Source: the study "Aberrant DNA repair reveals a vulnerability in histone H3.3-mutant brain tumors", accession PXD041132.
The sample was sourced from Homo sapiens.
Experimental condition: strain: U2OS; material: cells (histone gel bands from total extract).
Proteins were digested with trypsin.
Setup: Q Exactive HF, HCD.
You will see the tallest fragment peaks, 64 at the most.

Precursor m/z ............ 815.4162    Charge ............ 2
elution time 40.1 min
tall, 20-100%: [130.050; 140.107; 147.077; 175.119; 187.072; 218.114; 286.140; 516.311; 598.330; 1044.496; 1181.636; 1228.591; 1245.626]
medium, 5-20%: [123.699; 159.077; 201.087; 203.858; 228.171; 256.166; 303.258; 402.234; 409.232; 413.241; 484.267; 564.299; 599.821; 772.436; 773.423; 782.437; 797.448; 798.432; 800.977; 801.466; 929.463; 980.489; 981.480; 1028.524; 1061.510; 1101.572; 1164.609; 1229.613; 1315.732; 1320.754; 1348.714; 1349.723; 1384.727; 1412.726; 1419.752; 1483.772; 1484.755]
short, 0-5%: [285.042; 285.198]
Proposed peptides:
1. DAVVGRPSM[Oxidation]DK[Propionyl]K[Propionyl]AQ (90%)
Elemental formula: C68H116N20O24S | Calculated monoisotopic mass: 1628.8192 Da | Explained intensity: 57% | Source protein: Atlastin-3 (ATL3, Q6DD88)
Interpreted peaks:
- y1, 147.077
- y2, 218.114
- y3, 402.234
- y10, 1245.626
- b2, 187.072
- b3, 286.140
- b6, 598.330
- b9, 929.463
- b10, 1044.496
- b11, 1228.591
- b12, 1412.726
- b13, 1483.772
- y1-NH3, 130.050
- y2-NH3, 201.087
- y10-CH4SO, 1181.636
- b11-CH4SO, 1164.609
- b13-CH4SO, 1419.752
- a2, 159.077
- a12, 1384.727
- int K[Propionyl]A-CO, 228.171
- int K[Propionyl]A, 256.166